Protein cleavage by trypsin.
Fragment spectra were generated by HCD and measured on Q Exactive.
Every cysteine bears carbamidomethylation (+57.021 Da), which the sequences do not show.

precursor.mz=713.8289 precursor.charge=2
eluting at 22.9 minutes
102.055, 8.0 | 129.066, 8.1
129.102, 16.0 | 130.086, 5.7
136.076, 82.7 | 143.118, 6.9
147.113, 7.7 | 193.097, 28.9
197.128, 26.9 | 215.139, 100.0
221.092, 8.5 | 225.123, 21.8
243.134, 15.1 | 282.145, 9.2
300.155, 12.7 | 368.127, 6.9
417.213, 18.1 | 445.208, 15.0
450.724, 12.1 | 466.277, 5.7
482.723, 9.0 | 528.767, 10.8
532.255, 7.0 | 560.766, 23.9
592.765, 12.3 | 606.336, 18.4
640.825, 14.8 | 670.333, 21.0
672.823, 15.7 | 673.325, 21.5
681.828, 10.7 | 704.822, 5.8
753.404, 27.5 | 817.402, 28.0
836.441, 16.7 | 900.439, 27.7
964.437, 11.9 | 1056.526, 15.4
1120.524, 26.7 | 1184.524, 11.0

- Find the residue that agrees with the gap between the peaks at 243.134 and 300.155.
  A difference of 57.021 is observed; it matches glycine (G), residue mass 57.021.

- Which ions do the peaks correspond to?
  102.055	a1
129.102	y1-H2O
130.086	y1-NH3
136.076	immonium Y
147.113	y1
193.097	int. GY-CO
215.139	a2
221.092	int. GY
225.123	b2-H2O
243.134	b2
282.145	b3-H2O
300.155	b3
368.127	int. GYM(ox)
445.208	b4-H2O
450.724	y7-CH4SO++
466.277	y3
482.723	y7++
560.766	y9-CH4SO++
592.765	y9++
606.336	y5-CH4SO
670.333	y5
681.828	p-CH4SO++
704.822	p-H2O++
753.404	y6-CH4SO
817.402	y6
900.439	y7-CH4SO
964.437	y7
1120.524	y9-CH4SO
1184.524	y9

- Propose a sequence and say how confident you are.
  EIGYM(ox)FGM(ox)YRK
Chance of being right: 99%

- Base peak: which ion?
  m/z: 215.139 | Ion: a2 | Description: the first 2 residues (EI), charge 1+, minus CO

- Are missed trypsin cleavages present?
  No cut occurred after R10, so the count is 1.

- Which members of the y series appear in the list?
  y1, y3, y5, y6, y7 and y9.